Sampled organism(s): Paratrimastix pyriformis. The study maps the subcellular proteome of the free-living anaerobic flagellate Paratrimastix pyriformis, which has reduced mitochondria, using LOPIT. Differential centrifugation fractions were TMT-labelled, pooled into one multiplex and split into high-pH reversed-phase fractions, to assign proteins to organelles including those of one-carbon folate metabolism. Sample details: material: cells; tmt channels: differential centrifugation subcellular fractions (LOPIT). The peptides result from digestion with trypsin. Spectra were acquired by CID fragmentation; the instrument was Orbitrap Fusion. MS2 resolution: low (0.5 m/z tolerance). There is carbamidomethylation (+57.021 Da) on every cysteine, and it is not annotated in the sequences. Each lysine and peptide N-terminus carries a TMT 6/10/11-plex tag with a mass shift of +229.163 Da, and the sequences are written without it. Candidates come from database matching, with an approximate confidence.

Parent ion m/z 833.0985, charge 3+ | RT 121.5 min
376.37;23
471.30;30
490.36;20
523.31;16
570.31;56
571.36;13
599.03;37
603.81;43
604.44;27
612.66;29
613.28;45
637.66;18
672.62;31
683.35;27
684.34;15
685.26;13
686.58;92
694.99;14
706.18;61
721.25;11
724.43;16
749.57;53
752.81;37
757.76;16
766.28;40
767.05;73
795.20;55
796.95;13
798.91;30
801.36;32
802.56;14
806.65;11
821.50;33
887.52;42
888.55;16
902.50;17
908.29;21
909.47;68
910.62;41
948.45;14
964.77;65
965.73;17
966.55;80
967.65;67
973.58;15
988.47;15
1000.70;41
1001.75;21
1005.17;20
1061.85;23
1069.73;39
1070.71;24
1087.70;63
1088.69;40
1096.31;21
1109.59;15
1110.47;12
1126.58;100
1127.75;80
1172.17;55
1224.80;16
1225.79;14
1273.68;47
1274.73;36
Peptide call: LQVPGYLSHFCGPECFK
How sure: almost certain
PTMs: only the fixed ones
Elemental formula: C109[13C]8H175N25[15N]2O29S2
Calculated monoisotopic mass: 2496.2700 Da
Intensity explained: 66%
Bond coverage: 12 of 16
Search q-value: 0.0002
Protein: Methionine aminopeptidase 1 (PAPYR_6293, A0ABQ8UGX0)
Protein's organism: Paratrimastix pyriformis
Stretches of unproven order: L1-Q2, P4-G5, Y6-L7, P13-E14
Peak annotations: 376.37 (y1) | 523.31 (y2) | 683.35 (y3) | 909.47 (y5) | 966.55 (y6) | 1126.58 (y7) | 1273.68 (y8) | 706.18 (y9++) | 749.57 (y10++) | 964.77 (y14++) | 471.30 (b2) | 570.31 (b3) | 724.43 (b5) | 1000.70 (b7) | 1087.70 (b8) | 1224.80 (b9) | 613.28 (b9++) | 686.58 (b10++) | 766.28 (b11++) | 795.20 (b12++) | 908.29 (b14++) | 988.47 (b15++) | 1061.85 (b16++) | 948.45 (y6-H2O) | 1109.59 (y7-NH3) | 796.95 (y11-H2O++) | 1005.17 (y15-H2O++) | 637.66 (y8++ or y14-H2O+++) | 887.52 (b6 or y12++) | 571.36 (b3 iso1) | 684.34 (y3 iso1) | 910.62 (y5 iso1) | 1001.75 (b7 iso1) | 1088.69 (b8 iso1) | 1110.47 (y7-NH3 iso1) | 1127.75 (y7 iso1) | 1225.79 (b9 iso1) | 1274.73 (y8 iso1)